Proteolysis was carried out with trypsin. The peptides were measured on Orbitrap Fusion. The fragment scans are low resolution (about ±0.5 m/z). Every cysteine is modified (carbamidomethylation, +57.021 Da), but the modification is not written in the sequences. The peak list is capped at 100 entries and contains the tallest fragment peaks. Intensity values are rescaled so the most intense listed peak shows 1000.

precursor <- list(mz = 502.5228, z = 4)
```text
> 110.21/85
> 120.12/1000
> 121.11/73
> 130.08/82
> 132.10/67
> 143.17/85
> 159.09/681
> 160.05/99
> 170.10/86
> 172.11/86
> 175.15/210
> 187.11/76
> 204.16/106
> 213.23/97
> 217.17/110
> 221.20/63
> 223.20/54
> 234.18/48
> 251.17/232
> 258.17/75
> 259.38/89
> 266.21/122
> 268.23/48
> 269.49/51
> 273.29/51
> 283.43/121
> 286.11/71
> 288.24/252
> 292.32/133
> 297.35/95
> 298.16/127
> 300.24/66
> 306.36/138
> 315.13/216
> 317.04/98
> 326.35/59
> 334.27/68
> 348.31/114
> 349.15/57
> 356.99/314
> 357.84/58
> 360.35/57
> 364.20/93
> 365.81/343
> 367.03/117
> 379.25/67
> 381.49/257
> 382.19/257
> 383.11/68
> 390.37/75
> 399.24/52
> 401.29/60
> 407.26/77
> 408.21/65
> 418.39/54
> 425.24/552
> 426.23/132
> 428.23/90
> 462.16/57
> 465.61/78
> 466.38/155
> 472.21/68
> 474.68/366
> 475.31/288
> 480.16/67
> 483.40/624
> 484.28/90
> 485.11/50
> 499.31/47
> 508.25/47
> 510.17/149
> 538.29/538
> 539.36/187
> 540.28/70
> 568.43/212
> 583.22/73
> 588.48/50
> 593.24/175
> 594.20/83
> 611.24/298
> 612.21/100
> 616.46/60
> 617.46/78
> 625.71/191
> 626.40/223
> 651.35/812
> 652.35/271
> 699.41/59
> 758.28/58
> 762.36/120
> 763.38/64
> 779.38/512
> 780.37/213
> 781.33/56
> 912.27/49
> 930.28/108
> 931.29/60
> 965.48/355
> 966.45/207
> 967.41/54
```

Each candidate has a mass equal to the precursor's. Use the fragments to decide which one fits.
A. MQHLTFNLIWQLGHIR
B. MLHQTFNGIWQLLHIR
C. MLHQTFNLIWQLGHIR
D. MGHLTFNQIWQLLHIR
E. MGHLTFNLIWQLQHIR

Result: B, MLHQTFNGIWQLLHIR. The number of matched b and y ions is 15 for A, 24 for B, 16 for C, 18 for D and 10 for E.

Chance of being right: 99%
Interpreted peaks:
F immonium	120.12
W immonium	159.09
y1+	175.15
y3++	213.23
a2+	217.17
y2+	288.24
b5++	306.36
b3-H2O+	364.20
b3+	382.19
b3+ isotope	383.11
y3+	425.24
y3+ isotope	426.23
y7++	483.40
b4+	510.17
y4+	538.29
y4+ isotope	539.36
y9++	568.43
b5-H2O+	593.24
b5+	611.24
b5+ isotope	612.21
y5+	651.35
y5+ isotope	652.35
b6+	758.28
y6+	779.38
y6+ isotope	780.37
y7+	965.48
y7+ isotope	966.45